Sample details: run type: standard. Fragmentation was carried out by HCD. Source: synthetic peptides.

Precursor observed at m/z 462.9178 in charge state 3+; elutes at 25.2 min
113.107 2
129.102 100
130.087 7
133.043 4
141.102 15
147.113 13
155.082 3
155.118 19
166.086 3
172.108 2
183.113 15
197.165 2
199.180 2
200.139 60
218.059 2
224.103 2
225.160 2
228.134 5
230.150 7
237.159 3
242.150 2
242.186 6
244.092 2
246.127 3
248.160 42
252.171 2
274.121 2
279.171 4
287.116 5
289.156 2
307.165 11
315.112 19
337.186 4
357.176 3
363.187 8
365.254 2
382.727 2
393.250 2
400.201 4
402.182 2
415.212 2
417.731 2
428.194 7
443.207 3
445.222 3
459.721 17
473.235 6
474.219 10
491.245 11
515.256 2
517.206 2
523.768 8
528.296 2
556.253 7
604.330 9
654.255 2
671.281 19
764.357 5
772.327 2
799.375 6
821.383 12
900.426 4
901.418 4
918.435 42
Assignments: 129.102 = y1-18; 130.087 = y1-17; 133.043 = C(cam) immonium; 147.113 = y1; 155.082 = int PG; 200.139 = a2; 218.059 = int GC(+57.02); 228.134 = b2; 230.150 = y2-18; 242.150 = int LQ; 242.186 = int LK; 244.092 = int QD; 246.127 = y4^2; 248.160 = y2; 274.121 = int C(+57.02)L; 315.112 = int PGC(+57.02); 357.176 = int LQD; 363.187 = y3; 402.182 = int C(+57.02)LQ; 428.194 = int PGC(+57.02)L; 443.207 = int KPGC(+57.02); 459.721 = y8^2; 473.235 = y4-18; 474.219 = y4-17; 491.245 = y4; 515.256 = y9-17^2; 517.206 = int C(+57.02)LQD; 523.768 = y9^2; 556.253 = int PGC(+57.02)LQ; 604.330 = y5; 671.281 = int PGC(+57.02)LQD; 764.357 = y6; 821.383 = y7; 900.426 = y8-18; 918.435 = y8
Hits: {"NILKPGC(+57.02)LQDTK": 0.99}
PTMs: carbamidomethylation on C7
Formula: C59H103N17O19S
Matched intensity: 79%
Cleavages seen: 10 of 11
Precursor neutral mass: 1385.732 Da
Residues the ladder does not order: N1-I2